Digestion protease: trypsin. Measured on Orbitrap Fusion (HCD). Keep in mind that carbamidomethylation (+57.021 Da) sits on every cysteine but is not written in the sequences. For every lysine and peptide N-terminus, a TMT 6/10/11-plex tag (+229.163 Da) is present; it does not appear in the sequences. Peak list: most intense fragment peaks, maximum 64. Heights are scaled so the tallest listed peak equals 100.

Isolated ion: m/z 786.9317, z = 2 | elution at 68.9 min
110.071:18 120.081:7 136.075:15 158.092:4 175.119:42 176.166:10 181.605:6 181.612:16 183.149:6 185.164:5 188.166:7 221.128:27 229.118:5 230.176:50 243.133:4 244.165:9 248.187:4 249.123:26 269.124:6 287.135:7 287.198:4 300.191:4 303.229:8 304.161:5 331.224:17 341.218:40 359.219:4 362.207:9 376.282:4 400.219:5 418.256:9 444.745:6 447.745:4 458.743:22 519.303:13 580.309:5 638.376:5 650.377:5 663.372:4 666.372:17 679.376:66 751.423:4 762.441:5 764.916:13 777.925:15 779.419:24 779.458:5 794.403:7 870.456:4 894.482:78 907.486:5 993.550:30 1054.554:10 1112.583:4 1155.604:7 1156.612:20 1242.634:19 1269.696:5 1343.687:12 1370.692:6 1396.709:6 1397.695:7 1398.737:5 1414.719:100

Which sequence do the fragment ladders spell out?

For the precursor at m/z 786.9317 in charge state 2+, the neutral mass is 1571.849 Da.

Starting from water plus a proton (19.018), the y series reads from the C-terminus:
y1 175.119: +156.101 = R
y2 304.161: +129.042 = E
y4 580.309: +276.148 = a gap that fits L/I + Y (order open)
y5 679.376: +99.067 = V
y6 794.403: +115.027 = D
y7 907.486: +113.083 = L/I
y8 1054.554: +147.068 = F
y9 1155.604: +101.050 = T
y10 1242.634: +87.030 = S
Step from the last y ion to MH+: 330.22 = T with the terminal +229.16

b series, N-terminal residue first, counted from a proton (1.007):
b1 331.224: +330.217 = T with the terminal +229.16
b2 418.256: +87.032 = S
b3 519.303: +101.047 = T
b4 666.372: +147.069 = F
b5 779.458: +113.086 = L/I
b6 894.482: +115.024 = D
b7 993.550: +99.068 = V
b8 1156.612: +163.062 = Y
b9 1269.696: +113.084 = L/I
b10 1398.737: +129.041 = E
What is left from the last b ion to MH+ less water: 156.11 = R

Matched to TSTFLDVYIER, 1571.840 Da calc. Note that the steps do not separate L from I.

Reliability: 99%
Matched peaks:
120.08,imm. F
136.08,imm. Y
158.09,y1-NH3
175.12,y1
221.13,internal TF-CO
229.12,internal LD
243.13,internal IE
249.12,internal TF
287.14,y2-NH3
303.23,a1
304.16,y2
331.22,b1
362.21,internal TFL
400.22,y3-NH3
418.26,b2
519.30,b3
580.31,y4
638.38,a4
666.37,b4
679.38,y5
777.93,precursor-H2O^2+
779.46,b5
794.40,y6
894.48,b6
907.49,y7
993.55,b7
1054.55,y8
1155.60,y9
1156.61,b8
1242.63,y10
1269.70,b9
1398.74,b10